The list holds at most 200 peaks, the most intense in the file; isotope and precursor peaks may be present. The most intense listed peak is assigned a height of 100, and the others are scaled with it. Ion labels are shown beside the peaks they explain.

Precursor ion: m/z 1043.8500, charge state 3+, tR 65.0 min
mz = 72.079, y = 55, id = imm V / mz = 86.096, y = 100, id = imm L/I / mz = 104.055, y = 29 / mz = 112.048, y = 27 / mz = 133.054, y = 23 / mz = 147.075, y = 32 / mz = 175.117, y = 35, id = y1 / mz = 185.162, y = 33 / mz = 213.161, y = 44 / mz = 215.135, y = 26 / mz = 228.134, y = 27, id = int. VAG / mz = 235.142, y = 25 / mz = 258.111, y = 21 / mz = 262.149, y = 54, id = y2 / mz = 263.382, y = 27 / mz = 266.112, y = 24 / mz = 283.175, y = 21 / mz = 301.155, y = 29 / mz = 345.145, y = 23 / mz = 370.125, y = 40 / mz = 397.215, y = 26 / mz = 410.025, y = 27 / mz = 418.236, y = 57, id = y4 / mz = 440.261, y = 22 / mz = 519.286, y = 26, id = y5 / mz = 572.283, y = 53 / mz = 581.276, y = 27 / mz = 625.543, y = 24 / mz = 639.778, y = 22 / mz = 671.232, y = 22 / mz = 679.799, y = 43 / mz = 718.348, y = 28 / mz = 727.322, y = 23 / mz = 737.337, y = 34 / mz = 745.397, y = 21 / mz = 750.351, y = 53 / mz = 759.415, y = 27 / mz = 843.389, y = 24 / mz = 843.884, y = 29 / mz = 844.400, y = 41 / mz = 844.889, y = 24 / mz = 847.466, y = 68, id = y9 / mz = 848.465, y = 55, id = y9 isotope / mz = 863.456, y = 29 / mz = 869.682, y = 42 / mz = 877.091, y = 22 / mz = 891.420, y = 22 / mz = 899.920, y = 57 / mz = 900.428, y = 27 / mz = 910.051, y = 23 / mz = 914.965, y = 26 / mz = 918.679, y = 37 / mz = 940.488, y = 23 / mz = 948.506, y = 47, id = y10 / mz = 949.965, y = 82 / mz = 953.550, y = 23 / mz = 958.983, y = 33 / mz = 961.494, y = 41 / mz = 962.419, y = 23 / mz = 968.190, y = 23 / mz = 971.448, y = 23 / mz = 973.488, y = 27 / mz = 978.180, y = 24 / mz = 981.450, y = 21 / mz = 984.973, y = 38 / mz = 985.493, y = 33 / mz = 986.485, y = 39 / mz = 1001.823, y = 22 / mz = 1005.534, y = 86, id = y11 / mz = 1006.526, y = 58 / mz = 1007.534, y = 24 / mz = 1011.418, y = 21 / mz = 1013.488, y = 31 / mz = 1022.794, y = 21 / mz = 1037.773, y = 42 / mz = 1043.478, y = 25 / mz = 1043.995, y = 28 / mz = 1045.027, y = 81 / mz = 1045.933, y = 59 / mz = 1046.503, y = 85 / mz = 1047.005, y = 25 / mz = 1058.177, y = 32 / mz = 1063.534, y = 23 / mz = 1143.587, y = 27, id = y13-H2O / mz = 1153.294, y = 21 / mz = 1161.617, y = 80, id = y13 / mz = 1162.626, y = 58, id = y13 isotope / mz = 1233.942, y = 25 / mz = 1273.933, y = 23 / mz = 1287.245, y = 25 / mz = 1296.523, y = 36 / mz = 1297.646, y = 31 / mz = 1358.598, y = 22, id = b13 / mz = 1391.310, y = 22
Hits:
1) TTGPEIWNDTDGAIDVLVAGVGTGGTITGVSR (90%)
Mods: none
Mass error: -11.0 ppm
Species: Pseudomonas putida
Observed mass: 3128.528 Da

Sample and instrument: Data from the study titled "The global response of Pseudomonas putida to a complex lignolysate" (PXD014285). Derived from Pseudomonas putida KT2440. Sample details: strain: KT2440; material: cell pellet; time: 10 hours. Proteolysis: trypsin. Instrument = 6550 iFunnel Q-TOF LC/MS.